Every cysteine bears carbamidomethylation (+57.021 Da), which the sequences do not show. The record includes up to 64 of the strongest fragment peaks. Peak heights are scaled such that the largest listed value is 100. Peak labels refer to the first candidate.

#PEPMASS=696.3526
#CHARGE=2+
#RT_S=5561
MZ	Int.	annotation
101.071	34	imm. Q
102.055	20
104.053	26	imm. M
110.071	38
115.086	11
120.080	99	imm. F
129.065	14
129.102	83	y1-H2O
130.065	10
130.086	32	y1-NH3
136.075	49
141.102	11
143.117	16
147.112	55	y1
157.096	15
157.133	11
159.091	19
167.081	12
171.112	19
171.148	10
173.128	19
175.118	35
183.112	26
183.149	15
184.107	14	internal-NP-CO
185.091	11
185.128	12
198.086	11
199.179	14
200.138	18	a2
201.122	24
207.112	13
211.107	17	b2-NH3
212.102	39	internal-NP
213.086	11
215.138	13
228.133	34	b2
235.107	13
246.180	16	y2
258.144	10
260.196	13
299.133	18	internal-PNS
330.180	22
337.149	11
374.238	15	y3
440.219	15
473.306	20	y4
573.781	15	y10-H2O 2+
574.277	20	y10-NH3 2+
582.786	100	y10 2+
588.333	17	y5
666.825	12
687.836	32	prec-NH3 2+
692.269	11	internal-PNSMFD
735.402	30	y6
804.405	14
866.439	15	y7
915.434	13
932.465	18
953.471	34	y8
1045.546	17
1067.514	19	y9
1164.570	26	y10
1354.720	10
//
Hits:
  INPNSMFDVQVK [0.99]
Calculated monoisotopic mass: 1390.6915 Da
Intensity explained: 57%
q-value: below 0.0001
Protein: Alpha-1,4 glucan phosphorylase (PYGM, A0A671VHS9)
Organism: Sparus aurata
Stretches of unproven order: I1-N2

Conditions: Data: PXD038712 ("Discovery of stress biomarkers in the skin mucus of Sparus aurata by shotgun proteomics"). The sample under study is from Sparus aurata. Enzyme: trypsin. Analysis was carried out on Q Exactive.